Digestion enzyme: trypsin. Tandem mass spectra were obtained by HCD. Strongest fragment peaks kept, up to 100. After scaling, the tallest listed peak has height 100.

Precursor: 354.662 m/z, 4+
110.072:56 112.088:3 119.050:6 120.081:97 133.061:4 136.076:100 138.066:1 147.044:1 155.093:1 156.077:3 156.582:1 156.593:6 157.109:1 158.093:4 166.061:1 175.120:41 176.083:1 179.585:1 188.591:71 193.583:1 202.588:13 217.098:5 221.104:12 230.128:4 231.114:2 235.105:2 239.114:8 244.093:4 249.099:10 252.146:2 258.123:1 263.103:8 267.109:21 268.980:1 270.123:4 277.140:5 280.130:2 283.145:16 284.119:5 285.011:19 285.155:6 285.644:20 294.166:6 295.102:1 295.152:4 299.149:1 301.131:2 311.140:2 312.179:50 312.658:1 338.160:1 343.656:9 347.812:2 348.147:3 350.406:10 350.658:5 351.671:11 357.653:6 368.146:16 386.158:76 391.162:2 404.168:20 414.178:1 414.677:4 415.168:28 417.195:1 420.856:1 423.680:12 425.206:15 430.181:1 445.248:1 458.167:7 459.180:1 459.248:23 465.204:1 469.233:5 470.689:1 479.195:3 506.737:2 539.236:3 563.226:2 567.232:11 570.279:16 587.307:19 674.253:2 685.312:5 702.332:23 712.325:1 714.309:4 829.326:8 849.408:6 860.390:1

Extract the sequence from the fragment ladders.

The precursor at m/z 354.662, charge 4+, has a neutral mass of 1414.619 Da.

The y series goes from the C-terminus, and its starting value is water plus a proton (19.018):
y1 175.120: +156.102 = R
y2 312.179: +137.059 = H
y3 459.248: +147.069 = F
y4 587.307: +128.059 = Q
y5 702.332: +115.025 = possibly D
y6 849.408: +147.076 = F
Interval from the last y ion to the full peptide (MH+): 566.22 = unidentified residues

Here is the b series, read from the N-terminus and starting from a proton (1.007):
b2 267.109: +266.102 = tentatively E + H, order unknown
b3 404.168: +137.059 = H
b4 567.232: +163.064 = Y
b5 714.309: +147.077 = F
b6 829.326: +115.017 = possibly D

Together the steps give {266.102}HYF{115.017}QFHR, with each open stretch written as its mass.

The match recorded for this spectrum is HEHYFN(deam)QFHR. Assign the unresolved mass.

266.102 Da is HE, whose residues add up to 266.102.
115.017 Da is N(deam), whose residues add up to 115.027.
The peptide's calculated mass is 1414.617 Da.

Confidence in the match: very high
Peak annotations:
imm. H 110.072
imm. R-NH3 112.088
imm. F 120.081
imm. Y 136.076
y2++ 156.593
y1-H2O 157.109
y1-NH3 158.093
y1 175.120
b3-H2O++ 193.583
b3++ 202.588
y3++ 230.128
a2 239.114
N(deam)Q internal 244.093
b2-H2O 249.099
FN(deam) internal 263.103
b2 267.109
YF-CO internal 283.145
b4++ 284.119
y4-NH3++ 285.644
y2-H2O 294.166
y2-NH3 295.152
HY internal 301.131
YF internal 311.140
y2 312.179
y7+++ 338.160
prec-NH3++++ 350.406
prec-NH3++++ iso1 350.658
y5++ 351.671
b5++ 357.653
b3-H2O 386.158
FN(deam)Q internal 391.162
b3 404.168
b6++ 415.168
y6++ 425.206
y3 459.248
b7-NH3++ 470.689
b7++ 479.195
y7++ 506.737
a4 539.236
HYFN(deam) internal 563.226
b4 567.232
y4-NH3 570.279
y4 587.307
y5-NH3 685.312
y5 702.332
b5 714.309
b6 829.326
y6 849.408